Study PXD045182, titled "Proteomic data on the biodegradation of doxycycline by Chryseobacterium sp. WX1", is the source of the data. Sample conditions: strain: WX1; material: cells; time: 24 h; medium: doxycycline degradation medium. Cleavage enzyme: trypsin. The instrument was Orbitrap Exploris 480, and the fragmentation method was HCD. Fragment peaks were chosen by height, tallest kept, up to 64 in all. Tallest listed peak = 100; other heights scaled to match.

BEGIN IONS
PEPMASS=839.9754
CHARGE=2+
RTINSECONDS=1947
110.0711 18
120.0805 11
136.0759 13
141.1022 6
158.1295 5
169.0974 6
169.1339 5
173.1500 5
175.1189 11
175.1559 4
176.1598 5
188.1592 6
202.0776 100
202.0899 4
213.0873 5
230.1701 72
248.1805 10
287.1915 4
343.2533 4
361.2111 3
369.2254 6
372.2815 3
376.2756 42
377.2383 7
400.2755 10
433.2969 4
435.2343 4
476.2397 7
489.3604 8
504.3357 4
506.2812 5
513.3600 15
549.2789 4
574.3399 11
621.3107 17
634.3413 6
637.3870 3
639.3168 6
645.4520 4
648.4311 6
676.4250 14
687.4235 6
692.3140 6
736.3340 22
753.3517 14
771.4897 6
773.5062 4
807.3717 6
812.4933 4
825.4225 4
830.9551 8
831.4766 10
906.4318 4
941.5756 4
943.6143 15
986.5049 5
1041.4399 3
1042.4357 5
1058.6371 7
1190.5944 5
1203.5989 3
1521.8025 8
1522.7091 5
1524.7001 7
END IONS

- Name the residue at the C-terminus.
  Lysine, symbol K.

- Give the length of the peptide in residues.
  Residues: 11.

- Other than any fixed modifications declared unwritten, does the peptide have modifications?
  Yes, this peptide has a TMT 6/10/11-plex tag on the N-terminus, deamidation on N4 and a TMT 6/10/11-plex tag on K11.

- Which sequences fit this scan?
  [TMT6plex]-FEDN[Deamidated]AVQGVIK[TMT6plex], probability 0.99

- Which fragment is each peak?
  120.0805: imm F; 230.1701: whole tag; 376.2756: y1; 377.2383: b1; 489.3604: y2; 506.2812: b2; 621.3107: b3; 645.4520: y4; 736.3340: b4; 773.5062: y5; 807.3717: b5; 906.4318: b6; 943.6143: y7; 1058.6371: y8; 1190.5944: b9

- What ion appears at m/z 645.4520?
  m/z 645.4520: y4, the last 4 residues (GVIK), charge 1+.

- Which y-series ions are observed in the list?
  y1, y2, y4, y5, y7 and y8.

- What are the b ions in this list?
  b1, b2, b3, b4, b5, b6 and b9.

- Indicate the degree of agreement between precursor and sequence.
  Calculation gives m/z 839.9744, hence an error of +1.1 ppm.